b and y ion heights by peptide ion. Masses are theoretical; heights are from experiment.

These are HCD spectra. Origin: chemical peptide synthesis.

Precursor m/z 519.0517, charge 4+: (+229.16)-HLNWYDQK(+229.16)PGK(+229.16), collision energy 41
-----
• 797.443   4 y9^2
• 780.435   12 b4
• 740.422   4 y8^2
• 647.382   31 y7^2
• 594.356   83 b3
• 565.850   57 y6^2
• 530.350   100 y3
• 508.337   37 y5^2
• 480.313   38 b2
• 444.308   26 y4^2
• 433.297   26 y2
• 390.721   8 b4^2
• 376.276   34 y1
• 367.229   85 b1
• 297.682   35 b3^2
• 265.679   10 y3^2
• 240.660   3 b2^2
• 184.118   6 b1^2
-----

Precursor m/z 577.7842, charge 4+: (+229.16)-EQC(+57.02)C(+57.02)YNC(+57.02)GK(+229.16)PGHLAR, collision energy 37
-----
• 1084.439   7 b6
• 970.396   11 b5
• 831.414   11 y12^2
• 829.878   7 b9^2
• 807.333   48 b4
• 751.398   41 y11^2
• 669.867   100 y10^2
• 650.373   63 y6
• 647.302   48 b3
• 612.845   70 y9^2
• 553.320   11 y5
• 532.830   59 y8^2
• 496.299   11 y4
• 487.271   67 b2
• 325.690   19 y6^2
• 248.653   7 y4^2
• 246.156   7 y2
• 175.119   30 y1
-----

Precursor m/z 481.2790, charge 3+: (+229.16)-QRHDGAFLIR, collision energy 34
-----
• 1154.627   3 b8
• 1041.543   3 b7
• 928.500   10 y8
• 791.441   26 y7
• 676.414   59 y6
• 634.359   30 b9^2
• 619.393   6 y5
• 577.817   80 b8^2
• 548.355   11 y4
• 542.804   4 y9^2
• 521.275   69 b7^2
• 514.330   11 b2
• 464.754   12 y8^2
• 447.741   13 b6^2
• 412.222   6 b5^2
• 401.287   6 y3
• 383.712   100 b4^2
• 358.229   5 b1
• 326.198   14 b3^2
• 288.203   5 y2
• 257.669   15 b2^2
• 175.119   76 y1
• 120.081   9 immonium F
-----

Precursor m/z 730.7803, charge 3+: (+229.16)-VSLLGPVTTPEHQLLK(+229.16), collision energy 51
-----
• 996.604   2 y6
• 895.581   5 b7
• 796.513   2 b6
• 730.502   9 y4
• 699.460   94 b5
• 642.439   50 b4
• 602.444   22 y3
• 529.355   100 b3
• 489.360   33 y2
• 434.284   1 y5^2
• 416.271   97 b2
• 376.276   50 y1
• 329.239   42 b1
-----

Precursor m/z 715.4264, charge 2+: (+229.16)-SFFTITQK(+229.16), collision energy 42
-----
• 1113.651   5 y7
• 1054.577   4 b7
• 966.582   9 y6
• 926.518   12 b6
• 825.471   20 b5
• 819.514   15 y5
• 718.466   21 y4
• 712.387   65 b4
• 611.339   58 b3
• 605.382   65 y3
• 504.334   35 y2
• 464.271   65 b2
• 376.276   73 y1
• 317.202   100 b1
-----

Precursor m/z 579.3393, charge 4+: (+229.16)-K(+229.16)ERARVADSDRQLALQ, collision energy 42
-----
• 930.500   27 y8
• 793.954   14 b10^2
• 728.441   15 y6
• 723.427   10 b15^3
• 692.925   15 b8^2
• 685.732   24 b14^3
• 662.053   24 b13^3
• 624.359   16 b12^3
• 581.672   27 b11^3
• 529.639   27 b10^3
• 462.286   57 b8^3
• 423.943   7 b7^3
• 367.242   3 b5^3
• 358.739   6 b2^2
• 294.218   5 b1^2
• 260.160   19 y2
• 147.076   100 y1
-----

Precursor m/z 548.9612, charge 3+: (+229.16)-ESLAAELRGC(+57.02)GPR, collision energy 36
-----
• 559.329   86 b3
• 550.319   32 b8^2
• 546.245   64 y5
• 543.777   3 y10^2
• 508.259   3 y9^2
• 489.224   11 y4
• 472.740   1 y8^2
• 446.245   100 b2
• 408.219   57 y7^2
• 359.213   48 b1
• 351.677   5 y6^2
• 329.193   22 y3
• 272.172   18 y2
• 175.119   80 y1
-----

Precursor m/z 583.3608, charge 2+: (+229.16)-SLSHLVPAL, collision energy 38
-----
• 866.530   30 b6
• 767.461   67 b5
• 654.377   93 b4
• 517.318   37 b3
• 433.768   8 b6^2
• 430.286   11 b2
• 399.260   4 y4
• 384.234   34 b5^2
• 327.692   100 b4^2
• 317.202   4 b1
• 300.192   78 y3
• 203.139   13 y2
• 132.102   4 y1
-----

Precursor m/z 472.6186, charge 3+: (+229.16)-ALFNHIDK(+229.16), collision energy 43
-----
• 812.462   2 b5
• 741.446   2 y4
• 675.403   76 b4
• 604.387   33 y3
• 561.360   60 b3
• 491.303   92 y2
• 414.291   100 b2
• 406.734   6 b5^2
• 376.276   100 y1
• 371.226   4 y4^2
• 301.207   78 b1
-----

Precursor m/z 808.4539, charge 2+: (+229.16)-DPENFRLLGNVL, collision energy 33
-----
• 1271.695   50 b9
• 1174.658   1 y10
• 1045.615   5 y9
• 931.572   2 y8
• 832.404   2 b5
• 784.504   2 y7
• 742.907   17 b11^2
• 693.372   17 b10^2
• 685.335   6 b4
• 636.359   3 y11^2
• 607.840   5 b8^2
• 571.292   7 b3
• 551.298   2 b7^2
• 494.756   7 b6^2
• 345.197   100 b1
• 231.170   4 y2
-----

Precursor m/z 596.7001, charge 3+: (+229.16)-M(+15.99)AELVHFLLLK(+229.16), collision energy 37
-----
• 999.655   7 y6
• 926.497   4 b6
• 862.596   52 y5
• 789.438   100 b5
• 715.528   86 y4
• 706.447   2 y10^2
• 690.369   51 b4
• 650.370   2 b9^2
• 602.444   89 y3
• 593.828   11 b8^2
• 577.285   23 b3
• 537.286   31 b7^2
• 500.331   12 y6^2
• 489.360   84 y2
• 463.752   87 b6^2
• 448.243   3 b2
• 377.206   2 b1
• 376.276   63 y1
-----

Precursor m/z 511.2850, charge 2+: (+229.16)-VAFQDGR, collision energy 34
-----
• 847.451   3 b6
• 790.430   47 b5
• 693.331   9 y6
• 675.403   6 b4
• 622.294   2 y5
• 547.344   9 b3
• 400.276   11 b2
• 347.167   2 y3
• 329.239   12 b1
• 232.140   100 y2
• 175.119   9 y1
-----